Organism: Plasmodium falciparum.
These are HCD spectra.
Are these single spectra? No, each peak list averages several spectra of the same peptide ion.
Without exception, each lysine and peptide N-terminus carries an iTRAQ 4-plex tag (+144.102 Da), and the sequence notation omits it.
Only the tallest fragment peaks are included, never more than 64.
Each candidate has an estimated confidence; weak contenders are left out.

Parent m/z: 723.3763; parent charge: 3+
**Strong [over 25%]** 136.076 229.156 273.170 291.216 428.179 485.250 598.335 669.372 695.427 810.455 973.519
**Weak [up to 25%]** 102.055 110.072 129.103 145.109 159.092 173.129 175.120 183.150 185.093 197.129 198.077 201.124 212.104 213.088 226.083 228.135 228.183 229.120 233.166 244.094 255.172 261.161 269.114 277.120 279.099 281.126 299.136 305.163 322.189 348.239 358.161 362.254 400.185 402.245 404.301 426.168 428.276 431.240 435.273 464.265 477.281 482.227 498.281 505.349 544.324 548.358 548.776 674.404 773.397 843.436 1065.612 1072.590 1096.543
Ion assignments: 102.06 (immonium E) | 136.08 (immonium Y) | 145.11 (whole tag) | 175.12 (y1) | 185.09 (internal-PS) | 201.12 (internal-DI-CO) | 213.09 (internal-PD) | 226.08 (internal-NE-H2O) | 229.12 (internal-DI) | 233.17 (internal-FI-CO) | 244.09 (internal-NE) | 261.16 (internal-FI) | 273.17 (b1) | 279.10 (internal-YD) | 281.13 (internal-PSN-H2O) | 299.14 (internal-PSN) | 305.16 (y2-NH3) | 322.19 (y2) | 426.17 (internal-YDF) | 428.18 (internal-PSNE) | 435.27 (y3) | 485.25 (b3) | 548.36 (y4) | 598.34 (b4) | 669.37 (b5) | 695.43 (y5) | 810.46 (y6) | 973.52 (y7) | 1072.59 (y8) | 1096.54 (b9)
Rank 1: QPDIAPSNEVYDFIIFR - confident, 99%
Calculated mass: 2167.1072 Da
Matched intensity: 65%
Order not shown by the fragments: P2-D3, P6-E9